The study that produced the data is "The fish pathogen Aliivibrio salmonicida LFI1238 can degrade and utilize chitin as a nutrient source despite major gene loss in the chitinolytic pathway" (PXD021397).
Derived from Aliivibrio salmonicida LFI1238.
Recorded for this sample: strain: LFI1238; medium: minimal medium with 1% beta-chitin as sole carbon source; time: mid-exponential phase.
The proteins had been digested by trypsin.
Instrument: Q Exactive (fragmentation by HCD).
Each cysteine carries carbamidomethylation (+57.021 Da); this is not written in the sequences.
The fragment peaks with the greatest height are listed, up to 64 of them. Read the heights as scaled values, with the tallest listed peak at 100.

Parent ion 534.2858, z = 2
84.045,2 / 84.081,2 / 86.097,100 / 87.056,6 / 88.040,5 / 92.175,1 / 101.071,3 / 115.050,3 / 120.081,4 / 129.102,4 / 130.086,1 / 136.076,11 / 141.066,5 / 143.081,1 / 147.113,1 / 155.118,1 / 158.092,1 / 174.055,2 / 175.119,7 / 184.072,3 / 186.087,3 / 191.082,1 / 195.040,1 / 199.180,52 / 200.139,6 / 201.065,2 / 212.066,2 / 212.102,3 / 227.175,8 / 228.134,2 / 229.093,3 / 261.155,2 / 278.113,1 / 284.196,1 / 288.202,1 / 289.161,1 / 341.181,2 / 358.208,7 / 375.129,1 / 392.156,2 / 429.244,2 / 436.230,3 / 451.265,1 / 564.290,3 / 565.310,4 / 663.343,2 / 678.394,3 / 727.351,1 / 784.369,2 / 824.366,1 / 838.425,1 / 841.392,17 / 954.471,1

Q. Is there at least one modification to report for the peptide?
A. No, none to report.

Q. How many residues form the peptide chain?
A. Length: 9 residues.

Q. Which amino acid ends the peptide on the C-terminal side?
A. Arginine (R)

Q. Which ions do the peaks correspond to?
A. {"imm. Q-NH3": 84.045, "imm. L/I": 86.097, "imm. N": 87.056, "imm. Q": 101.071, "internal GG": 115.050, "imm. F": 120.081, "imm. Y": 136.076, "y1-NH3": 158.092, "y1": 175.119, "a2": 199.180, "b2": 227.175, "internal IGG": 228.134, "internal GGY": 278.113, "b3": 284.196, "y2": 289.161, "y3": 436.230, "y4": 564.290, "y5": 727.351, "y6": 784.369, "y7-NH3": 824.366, "y7": 841.392, "y8": 954.471}

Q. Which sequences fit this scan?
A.
1. LIGGYQFNR [near certain]
Probably co-isolated: NNYINYIR, 2+, precursor 535.27. Ions: b2 229.093, y2 288.202, b3 392.156, y3 451.265, y4 565.310, y5 678.394